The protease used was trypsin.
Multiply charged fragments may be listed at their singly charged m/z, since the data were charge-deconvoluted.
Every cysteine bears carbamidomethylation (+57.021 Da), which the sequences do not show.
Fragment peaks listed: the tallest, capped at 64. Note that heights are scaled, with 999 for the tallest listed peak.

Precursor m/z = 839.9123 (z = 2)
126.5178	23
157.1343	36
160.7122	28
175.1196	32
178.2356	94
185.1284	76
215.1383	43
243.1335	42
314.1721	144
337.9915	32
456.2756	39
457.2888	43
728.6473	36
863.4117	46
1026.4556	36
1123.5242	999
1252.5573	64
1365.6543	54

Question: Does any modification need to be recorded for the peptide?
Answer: The answer is no.

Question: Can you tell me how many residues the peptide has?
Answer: Length: 14 residues.

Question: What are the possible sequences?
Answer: ALELEPYTIEESER
Reliability: 99%

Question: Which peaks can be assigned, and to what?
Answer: 1123.5242 (y9), 314.1721 (b3), 185.1284 (b2), 1252.5573 (y10), 1365.6543 (y11), 863.4117 (y7), 215.1383 (internal TI), 243.1335 (internal LE), 157.1343 (a2), 175.1196 (y1)

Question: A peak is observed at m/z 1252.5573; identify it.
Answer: The peak at m/z 1252.5573 is y10: the last 10 residues (EPYTIEESER), charge 1+.

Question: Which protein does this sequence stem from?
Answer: Zinc finger protein 593 homolog (SFRICE_008974, A0A2H1VTP7, Spodoptera frugiperda), residues 88 to 101; it is shared, with other genes numbering 2.